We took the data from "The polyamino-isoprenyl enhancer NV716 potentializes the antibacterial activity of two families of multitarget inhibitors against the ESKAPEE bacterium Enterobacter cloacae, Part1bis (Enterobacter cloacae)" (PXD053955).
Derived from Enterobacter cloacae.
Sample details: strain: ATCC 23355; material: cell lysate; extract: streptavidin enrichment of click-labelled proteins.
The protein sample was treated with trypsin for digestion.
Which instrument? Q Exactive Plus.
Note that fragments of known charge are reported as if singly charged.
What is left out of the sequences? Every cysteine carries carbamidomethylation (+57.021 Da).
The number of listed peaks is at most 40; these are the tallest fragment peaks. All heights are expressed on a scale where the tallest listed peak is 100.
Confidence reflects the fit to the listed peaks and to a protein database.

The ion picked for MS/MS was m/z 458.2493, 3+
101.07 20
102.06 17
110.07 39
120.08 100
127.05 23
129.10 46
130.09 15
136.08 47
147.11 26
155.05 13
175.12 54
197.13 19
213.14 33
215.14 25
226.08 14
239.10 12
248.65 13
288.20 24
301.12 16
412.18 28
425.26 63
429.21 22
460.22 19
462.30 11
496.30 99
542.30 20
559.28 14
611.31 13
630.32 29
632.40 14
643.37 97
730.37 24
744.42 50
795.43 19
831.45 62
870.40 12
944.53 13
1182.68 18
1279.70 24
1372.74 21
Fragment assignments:
ion	m/z
y1+ +R	175.12
y2+ +L	288.20
y3+ +H	425.26
y3++	213.14
y4+ +A	496.30
y4++	248.65
y5+ +F	643.37
y6+ +T	744.42
y7+ +S	831.45
y8+ +L	944.53
b4+	429.21
b5+ +L	542.30
b7+ +ST	730.37
b4-NH3+	412.18
b6-H2O+	611.31
precursor+	1372.74
GDQ internal	301.12
Imm-Q	101.07
Imm-H	110.07
Imm-F	120.08
Candidate: KGDQLSTFAHLR
Confidence: 0.99
Formula: C60H97N19O18 | Monoisotopic mass: 1371.7259 Da | Bond coverage: 8 of 11 | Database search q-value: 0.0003 | Stretches of unproven order: K1-Q4